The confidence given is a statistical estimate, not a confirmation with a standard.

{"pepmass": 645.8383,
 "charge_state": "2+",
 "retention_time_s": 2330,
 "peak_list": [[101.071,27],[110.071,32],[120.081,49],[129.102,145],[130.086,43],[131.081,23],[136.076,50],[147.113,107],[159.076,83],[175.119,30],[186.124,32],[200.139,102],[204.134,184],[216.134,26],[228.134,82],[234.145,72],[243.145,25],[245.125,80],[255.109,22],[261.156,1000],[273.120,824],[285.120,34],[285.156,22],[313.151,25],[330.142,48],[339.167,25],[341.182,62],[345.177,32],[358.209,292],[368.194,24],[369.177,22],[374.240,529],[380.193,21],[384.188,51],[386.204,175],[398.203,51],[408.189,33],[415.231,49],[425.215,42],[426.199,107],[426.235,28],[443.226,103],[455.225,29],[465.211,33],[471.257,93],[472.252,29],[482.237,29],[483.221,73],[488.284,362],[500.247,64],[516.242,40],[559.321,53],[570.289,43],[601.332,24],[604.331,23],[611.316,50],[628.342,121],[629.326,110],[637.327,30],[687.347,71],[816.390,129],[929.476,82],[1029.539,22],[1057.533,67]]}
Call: none found
Measured neutral mass: 1289.662 Da

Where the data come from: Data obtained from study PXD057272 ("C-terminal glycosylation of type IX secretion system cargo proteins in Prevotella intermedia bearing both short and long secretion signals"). Taxon: Prevotella intermedia ATCC 25611 = DSM 20706. Sample conditions: strain: ATCC 25611; medium: brain-heart infusion and tryptic soy broth with hemin, vitamin K and cysteine; time: 24 h growth. Peptides were produced with trypsin as the protease. MS/MS acquired on Orbitrap Fusion Lumos.